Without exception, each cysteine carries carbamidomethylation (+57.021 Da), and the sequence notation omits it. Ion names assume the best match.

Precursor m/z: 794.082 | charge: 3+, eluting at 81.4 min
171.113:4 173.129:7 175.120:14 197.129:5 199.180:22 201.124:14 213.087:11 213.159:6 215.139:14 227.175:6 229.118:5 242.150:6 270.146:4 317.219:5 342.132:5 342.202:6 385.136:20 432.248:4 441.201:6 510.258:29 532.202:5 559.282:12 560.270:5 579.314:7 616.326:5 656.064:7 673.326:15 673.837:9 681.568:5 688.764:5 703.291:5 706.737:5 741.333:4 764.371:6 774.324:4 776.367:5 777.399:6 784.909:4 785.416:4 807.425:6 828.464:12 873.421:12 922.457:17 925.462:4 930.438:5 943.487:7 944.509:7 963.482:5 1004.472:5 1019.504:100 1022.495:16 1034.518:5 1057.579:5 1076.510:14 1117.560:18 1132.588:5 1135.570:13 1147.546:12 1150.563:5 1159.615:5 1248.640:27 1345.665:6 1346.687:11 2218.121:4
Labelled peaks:
317.219,y3+ +AVK
432.248,y4+ +D
579.314,y5+ +F
807.425,y7+ +EV
922.457,y8+ +D
1019.504,y9+ +P
510.258,y9++
1132.588,y10+ +I
227.175,b2+ +IL
342.202,b3+ +D
963.482,b8+
1034.518,b9+ +A
1135.570,b10+ +T
1248.640,b11+ +L
1117.560,b20++
828.464,y15-H2O++
559.282,b10-H2O++
199.180,a2+
171.113,AV internal
197.129,TL-H2O internal
201.124,LD-CO internal
213.087,PD internal
215.139,TL internal
229.118,LD internal
342.132,PDE internal
441.201,PDEV internal
703.291,PDEVFD internal
Assignment: ILDYSDKQATLIPDEVFDAVK
Posterior probability: 0.99
Modified residues: none | Molecular formula: C108H170N24O36 | Monoisotopic mass: 2379.2210 Da | Matched intensity: 58% | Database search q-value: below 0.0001 | Protein: Leucine-rich repeat-containing protein 40 (LRRC40, Q9H9A6) | Position in protein: 403-423 | Order not fixed by the main ion series: Y4-Q8, E15-V16, A19-V20

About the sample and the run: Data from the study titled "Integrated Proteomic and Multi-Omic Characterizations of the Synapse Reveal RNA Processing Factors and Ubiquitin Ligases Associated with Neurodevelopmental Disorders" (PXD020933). Organisms in this study: Homo sapiens and Mus musculus. The study maps the composition of the excitatory synapse by proteomics of postsynaptic density (PSD) preparations from human iPSC-derived induced neurons and third-trimester fetal human cortex. It also maps the interactors of the neurodevelopmental disorder proteins CUL3 and DDX3X by immunoprecipitation from adult mouse cortex, with IgG as control. Peptides were produced with trypsin as the protease. The instrument was Q Exactive, and the fragmentation method was HCD.